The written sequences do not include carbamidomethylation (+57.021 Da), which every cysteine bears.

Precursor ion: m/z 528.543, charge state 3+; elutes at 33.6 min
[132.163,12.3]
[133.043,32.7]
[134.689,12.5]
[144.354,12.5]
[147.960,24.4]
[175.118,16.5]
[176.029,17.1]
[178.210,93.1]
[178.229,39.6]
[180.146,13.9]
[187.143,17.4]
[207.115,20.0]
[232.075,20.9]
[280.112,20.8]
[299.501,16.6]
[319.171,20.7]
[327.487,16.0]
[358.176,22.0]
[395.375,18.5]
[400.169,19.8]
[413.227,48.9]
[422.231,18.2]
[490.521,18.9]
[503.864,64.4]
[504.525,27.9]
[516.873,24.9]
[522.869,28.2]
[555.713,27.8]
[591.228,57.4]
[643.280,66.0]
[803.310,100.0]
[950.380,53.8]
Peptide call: CK(gg)ACFCDDHTR (very high)
Modified residues: a diglycine remnant of ubiquitin on K2 | Theoretical neutral mass: 1582.6075 Da | Cleavages seen: 7 of 10 | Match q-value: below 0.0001 | Protein: Zinc finger protein 330 (ZNF330, Q9Y3S2) | Organism: Homo sapiens | Precursor neutral mass: 1582.607 Da
Peak assignments: 133.04 is a_1+; 175.12 is y_1+; 207.12 is y_3++; 232.08 is internal-AC; 413.23 is y_3+; 522.87 is precursor-NH3+++; 555.71 is y_8++; 591.23 is y_9++; 643.28 is y_5+; 803.31 is y_6+; 950.38 is y_7+

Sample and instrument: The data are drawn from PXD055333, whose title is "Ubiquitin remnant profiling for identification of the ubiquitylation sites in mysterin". The sample was obtained from Homo sapiens. Recorded for this sample: strain: HEK293T; material: cells; genotype: mysterin wild type overexpression; extract: K-ε-GG ubiquitin remnant peptide enrichment. enzyme=trypsin. The peptide ions were fragmented by HCD; the mass spectrometer was Orbitrap Fusion Lumos.